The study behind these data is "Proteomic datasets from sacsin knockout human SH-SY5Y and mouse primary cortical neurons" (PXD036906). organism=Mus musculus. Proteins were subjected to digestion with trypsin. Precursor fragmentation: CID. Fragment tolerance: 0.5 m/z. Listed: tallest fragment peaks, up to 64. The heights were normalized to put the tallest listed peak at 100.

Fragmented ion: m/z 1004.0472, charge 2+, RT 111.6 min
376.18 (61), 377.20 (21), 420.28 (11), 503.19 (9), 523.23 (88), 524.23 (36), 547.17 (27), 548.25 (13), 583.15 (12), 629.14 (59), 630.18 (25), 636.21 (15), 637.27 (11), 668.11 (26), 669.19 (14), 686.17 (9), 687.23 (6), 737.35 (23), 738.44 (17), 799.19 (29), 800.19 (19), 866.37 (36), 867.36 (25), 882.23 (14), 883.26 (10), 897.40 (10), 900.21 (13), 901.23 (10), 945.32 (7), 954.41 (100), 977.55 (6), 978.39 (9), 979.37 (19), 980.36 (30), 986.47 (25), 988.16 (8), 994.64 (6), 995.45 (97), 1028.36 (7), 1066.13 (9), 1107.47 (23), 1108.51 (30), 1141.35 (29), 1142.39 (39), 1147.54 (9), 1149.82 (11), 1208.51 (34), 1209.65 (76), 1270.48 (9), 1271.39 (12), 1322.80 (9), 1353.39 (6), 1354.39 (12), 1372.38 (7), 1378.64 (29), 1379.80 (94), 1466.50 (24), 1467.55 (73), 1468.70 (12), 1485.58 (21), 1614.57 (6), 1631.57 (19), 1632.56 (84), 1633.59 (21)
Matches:
  (+229.16)-FC(+47.98)TGLTQIETLFK(+229.16) (fairly high, 85%)
Mods: a TMT 6/10/11-plex tag on the N-terminus, trioxidation on C2 and a TMT 6/10/11-plex tag on K13; Calculated monoisotopic mass: 2006.0800 Da; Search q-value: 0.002; Taxon: Mus musculus; Observed mass: 2006.080 Da; Residues the ladder does not order: F1-T3
Ions assigned:
376.18 → y1
523.23 → y2
636.21 → y3
737.35 → y4
866.37 → y5
979.37 → y6
1107.47 → y7
1208.51 → y8
1378.64 → y10
629.14 → b3
686.17 → b4
799.19 → b5
900.21 → b6
1028.36 → b7
1141.35 → b8
1270.48 → b9
1631.57 → b12
668.11 → b4-H2O
882.23 → b6-H2O
1353.39 → b10-H2O
1354.39 → b10-NH3
1466.50 → b11-H2O
1467.55 → b11-NH3
1614.57 → b12-NH3
524.23 → y2 13C
630.18 → b3 13C
669.19 → b4-H2O 13C
800.19 → b5 13C
867.36 → y5 13C
883.26 → b6-H2O 13C
901.23 → b6 13C
1468.70 → b11-NH3 13C